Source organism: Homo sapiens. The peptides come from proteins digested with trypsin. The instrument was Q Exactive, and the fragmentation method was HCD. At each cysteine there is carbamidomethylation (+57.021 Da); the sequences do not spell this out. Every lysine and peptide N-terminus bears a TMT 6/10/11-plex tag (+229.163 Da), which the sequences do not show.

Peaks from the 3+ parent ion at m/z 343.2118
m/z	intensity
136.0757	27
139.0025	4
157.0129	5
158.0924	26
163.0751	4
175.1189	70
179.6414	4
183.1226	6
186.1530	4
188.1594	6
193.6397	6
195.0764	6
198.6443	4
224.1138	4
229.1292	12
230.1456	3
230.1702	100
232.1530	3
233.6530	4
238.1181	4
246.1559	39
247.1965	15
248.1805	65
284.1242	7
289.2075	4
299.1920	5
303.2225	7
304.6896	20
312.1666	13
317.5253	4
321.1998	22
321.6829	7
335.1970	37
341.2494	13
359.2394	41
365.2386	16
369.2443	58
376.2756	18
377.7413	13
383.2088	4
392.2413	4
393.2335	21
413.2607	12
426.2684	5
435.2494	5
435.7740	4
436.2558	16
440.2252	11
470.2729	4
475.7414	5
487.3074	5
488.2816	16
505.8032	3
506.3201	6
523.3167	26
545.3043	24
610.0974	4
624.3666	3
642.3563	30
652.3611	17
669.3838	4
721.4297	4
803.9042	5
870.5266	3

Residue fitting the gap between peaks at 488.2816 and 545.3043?
Spacing 57.0227 -> glycine (G), residue mass 57.0215.

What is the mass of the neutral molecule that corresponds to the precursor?
(m/z − 1.00728) × 3 = 1026.614 Da.

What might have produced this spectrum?
  RPGELAR (prob. 99%)

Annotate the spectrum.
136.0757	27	none
139.0025	4	none
157.0129	5	none
158.0924	26	y(1)-NH3
163.0751	4	none
175.1189	70	y(1)
179.6414	4	none
183.1226	6	none
186.1530	4	none
188.1594	6	none
193.6397	6	b(1)++
195.0764	6	none
198.6443	4	none
224.1138	4	none
229.1292	12	y(2)-NH3
230.1456	3	none
230.1702	100	intact tag
232.1530	3	none
233.6530	4	b(2)-NH3++
238.1181	4	none
246.1559	39	y(2)
247.1965	15	none
248.1805	65	none
284.1242	7	internal-PGE
289.2075	4	none
299.1920	5	none
303.2225	7	none
304.6896	20	none
312.1666	13	none
317.5253	4	none
321.1998	22	none
321.6829	7	y(6)++
335.1970	37	b(4)++
341.2494	13	none
359.2394	41	y(3)
365.2386	16	none
369.2443	58	none
376.2756	18	none
377.7413	13	none
383.2088	4	none
392.2413	4	none
393.2335	21	none
413.2607	12	none
426.2684	5	none
435.2494	5	none
435.7740	4	none
436.2558	16	none
440.2252	11	none
470.2729	4	y(4)-H2O
475.7414	5	none
487.3074	5	none
488.2816	16	y(4)
505.8032	3	none
506.3201	6	none
523.3167	26	b(3)-NH3
545.3043	24	y(5)
610.0974	4	none
624.3666	3	none
642.3563	30	y(6)
652.3611	17	b(4)-NH3
669.3838	4	b(4)
721.4297	4	none
803.9042	5	none
870.5266	3	none

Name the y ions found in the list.
y1, y2, y3, y4, y5 and y6.